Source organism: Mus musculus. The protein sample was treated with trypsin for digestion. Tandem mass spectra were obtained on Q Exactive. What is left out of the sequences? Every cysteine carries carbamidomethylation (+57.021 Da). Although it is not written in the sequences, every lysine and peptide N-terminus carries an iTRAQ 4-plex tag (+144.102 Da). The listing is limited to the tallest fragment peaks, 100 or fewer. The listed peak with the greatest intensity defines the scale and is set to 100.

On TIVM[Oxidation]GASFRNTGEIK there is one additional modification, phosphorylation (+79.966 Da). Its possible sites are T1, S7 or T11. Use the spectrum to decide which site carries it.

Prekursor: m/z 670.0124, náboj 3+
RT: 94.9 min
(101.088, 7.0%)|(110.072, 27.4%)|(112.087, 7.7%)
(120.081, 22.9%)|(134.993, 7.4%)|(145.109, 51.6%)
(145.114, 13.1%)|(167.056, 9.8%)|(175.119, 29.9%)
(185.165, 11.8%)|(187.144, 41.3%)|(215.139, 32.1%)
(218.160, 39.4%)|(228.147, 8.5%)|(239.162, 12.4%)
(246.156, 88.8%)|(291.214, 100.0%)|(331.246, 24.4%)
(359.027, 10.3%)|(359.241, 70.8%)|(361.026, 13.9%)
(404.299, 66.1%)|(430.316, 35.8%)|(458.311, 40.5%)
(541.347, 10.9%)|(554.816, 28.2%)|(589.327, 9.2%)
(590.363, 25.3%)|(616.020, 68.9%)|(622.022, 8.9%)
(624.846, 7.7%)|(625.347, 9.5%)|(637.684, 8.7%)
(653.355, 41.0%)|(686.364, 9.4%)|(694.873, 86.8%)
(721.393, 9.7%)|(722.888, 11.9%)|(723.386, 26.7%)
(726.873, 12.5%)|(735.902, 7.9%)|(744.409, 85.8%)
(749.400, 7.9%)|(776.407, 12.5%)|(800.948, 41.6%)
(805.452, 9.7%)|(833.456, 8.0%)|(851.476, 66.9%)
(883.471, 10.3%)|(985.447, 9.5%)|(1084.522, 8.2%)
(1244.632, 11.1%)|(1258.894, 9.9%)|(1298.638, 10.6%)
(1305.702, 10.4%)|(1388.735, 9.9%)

What is seen for y8 2+ at 554.816 and y6 at 805.452 fits S7 and does not fit T11. Ion evidence (b1 at 246.156, b2 at 359.241 and b3 at 458.311) fits S7, not T1. The residue carrying it is S7: TIVM[Oxidation]GAS[Phospho]FRNTGEIK.

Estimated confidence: 98%
Fragment matches:
291.21 y1
404.30 y2
590.36 y4
805.45 y6
554.82 y8 2+
246.16 b1
359.24 b2
458.31 b3
589.33 y9-H3PO4 2+
624.85 y10-H3PO4 2+
1305.70 y11-H3PO4
653.36 y11-H3PO4 2+
726.87 y12-H3PO4 2+
776.41 y13-H3PO4 2+
541.35 b4-CH4SO
218.16 a1
331.25 a2
430.32 a3
112.09 Imm-R-NH3
120.08 Imm-F
145.11 tag ion
625.35 y10-H3PO4 2+ isotope